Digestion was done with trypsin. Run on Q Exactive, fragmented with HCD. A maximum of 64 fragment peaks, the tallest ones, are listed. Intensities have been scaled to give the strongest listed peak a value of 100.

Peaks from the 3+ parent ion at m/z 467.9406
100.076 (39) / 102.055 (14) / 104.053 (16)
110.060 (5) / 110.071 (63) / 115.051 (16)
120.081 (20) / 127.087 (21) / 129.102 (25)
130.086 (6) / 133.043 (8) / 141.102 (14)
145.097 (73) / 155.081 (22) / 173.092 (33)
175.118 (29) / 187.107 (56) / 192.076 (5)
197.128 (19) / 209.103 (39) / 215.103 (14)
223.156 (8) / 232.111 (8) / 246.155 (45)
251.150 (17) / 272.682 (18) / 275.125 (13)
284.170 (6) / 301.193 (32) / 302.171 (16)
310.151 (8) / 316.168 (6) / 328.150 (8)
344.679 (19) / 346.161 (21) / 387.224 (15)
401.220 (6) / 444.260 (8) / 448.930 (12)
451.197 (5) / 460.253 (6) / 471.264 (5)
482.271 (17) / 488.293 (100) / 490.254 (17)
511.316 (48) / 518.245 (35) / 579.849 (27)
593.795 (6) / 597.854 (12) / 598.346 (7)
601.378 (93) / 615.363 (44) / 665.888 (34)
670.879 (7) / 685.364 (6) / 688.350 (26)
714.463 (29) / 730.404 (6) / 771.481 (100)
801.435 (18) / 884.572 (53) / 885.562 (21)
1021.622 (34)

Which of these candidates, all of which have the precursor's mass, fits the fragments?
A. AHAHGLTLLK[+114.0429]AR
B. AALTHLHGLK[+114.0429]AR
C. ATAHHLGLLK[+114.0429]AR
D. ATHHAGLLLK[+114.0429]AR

C
Matched b and y ions per candidate: 12 for A, 8 for B, 20 for C and 16 for D.

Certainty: confident
Matched peaks: {"y6": 771.481, "y3": 488.293, "y4": 601.378, "a2": 145.097, "immonium H": 110.071, "y7": 884.572, "y8 2+": 511.316, "y2": 246.155, "y10 2+": 615.363, "int. AH": 209.103, "b5": 518.245, "y8": 1021.622, "y11 2+": 665.888, "b2": 173.092, "y4 2+": 301.193, "y1": 175.118, "y5": 714.463, "y9 2+": 579.849, "b7": 688.350, "b2-H2O": 155.081, "int. AHH": 346.161, "b7 2+": 344.679, "b8": 801.435, "int. HL": 251.150, "a5": 490.254, "int. HH": 275.125, "y11 3+": 444.260, "int. TAH": 310.151, "int. HL-CO": 223.156, "b6 2+": 316.168, "b8 2+": 401.220, "y3-NH3": 471.264}